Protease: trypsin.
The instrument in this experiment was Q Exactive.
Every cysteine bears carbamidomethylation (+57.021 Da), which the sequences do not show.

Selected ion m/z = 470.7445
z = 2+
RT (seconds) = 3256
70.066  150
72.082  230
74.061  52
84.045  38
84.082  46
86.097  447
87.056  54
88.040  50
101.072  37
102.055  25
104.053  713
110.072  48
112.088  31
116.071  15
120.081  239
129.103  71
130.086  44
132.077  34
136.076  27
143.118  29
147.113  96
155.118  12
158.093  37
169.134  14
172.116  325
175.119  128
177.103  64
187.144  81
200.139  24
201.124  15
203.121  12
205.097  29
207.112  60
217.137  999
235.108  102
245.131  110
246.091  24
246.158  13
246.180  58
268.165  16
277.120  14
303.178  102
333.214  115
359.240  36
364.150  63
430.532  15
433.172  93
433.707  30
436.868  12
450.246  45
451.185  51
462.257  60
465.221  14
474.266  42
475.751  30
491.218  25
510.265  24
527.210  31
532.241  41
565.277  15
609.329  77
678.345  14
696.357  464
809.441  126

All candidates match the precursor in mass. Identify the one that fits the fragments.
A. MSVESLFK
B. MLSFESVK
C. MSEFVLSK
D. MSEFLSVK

Choose B, MLSFESVK.

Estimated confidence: secure, 99%
What each peak is: 147.113 is y1 | 246.180 is y2 | 333.214 is y3 | 462.257 is y4 | 609.329 is y5 | 696.357 is y6 | 809.441 is y7 | 245.131 is b2 | 129.103 is y1-18 | 130.086 is y1-17 | 678.345 is y6-18 | 217.137 is a2 | 201.124 is internal LS | 207.112 is internal SF-28 | 235.108 is internal SF | 277.120 is internal FE | 364.150 is internal SFE | 451.185 is internal SFES | 72.082 is V immonium | 84.045 is E-18 immonium | 84.082 is K-17 immonium | 86.097 is L/I immonium | 102.055 is E immonium | 104.053 is M immonium | 120.081 is F immonium